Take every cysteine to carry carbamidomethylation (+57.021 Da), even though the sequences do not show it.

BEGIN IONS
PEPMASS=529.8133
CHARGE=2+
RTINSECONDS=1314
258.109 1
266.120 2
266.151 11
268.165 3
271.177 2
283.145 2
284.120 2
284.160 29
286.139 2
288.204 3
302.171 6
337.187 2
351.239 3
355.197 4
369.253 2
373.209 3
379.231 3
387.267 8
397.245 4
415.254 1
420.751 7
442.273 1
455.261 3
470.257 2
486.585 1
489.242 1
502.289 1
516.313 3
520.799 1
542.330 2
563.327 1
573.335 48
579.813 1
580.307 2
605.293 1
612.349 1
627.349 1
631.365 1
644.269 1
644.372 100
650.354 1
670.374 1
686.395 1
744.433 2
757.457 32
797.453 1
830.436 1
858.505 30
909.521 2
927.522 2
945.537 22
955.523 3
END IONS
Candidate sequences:
1) LSTIAGEVLR | 99%
PTMs: none; Calculated mass: 1057.6132 Da; Precursor error: -1.0 ppm; Explained intensity: 81%; Backbone bonds with an ion: 7 of 9; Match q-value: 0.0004; Cleavage: one end was not made by the enzyme; Order taken from the database: E7-V8, L9-R10
Peak annotations:
644.372,y6
573.335,y5
757.457,y7
858.505,y8
284.160,b3-H2O
945.537,y9
420.751,y8-H2O++
302.171,b3
397.245,b4-H2O
516.313,y4
373.209,internal STIA
288.204,y2
379.231,y7++
927.522,y9-H2O
271.177,y2-NH3
286.139,internal GEV
258.109,internal AGE
415.254,b4
627.349,y6-NH3

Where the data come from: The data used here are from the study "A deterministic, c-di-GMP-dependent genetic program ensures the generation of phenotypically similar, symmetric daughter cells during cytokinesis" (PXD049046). The analysed material came from Myxococcus xanthus. Conditions of this sample: material: cells; treatment: biotin 100 µM and cephalexin 35 µg/ml; time: 4 h; medium: 1% CTT liquid medium; extract: streptavidin enrichment of biotinylated proteins, on-bead tryptic digest. Enzyme: trypsin. The instrument was Orbitrap Exploris 480, and the fragmentation method was HCD.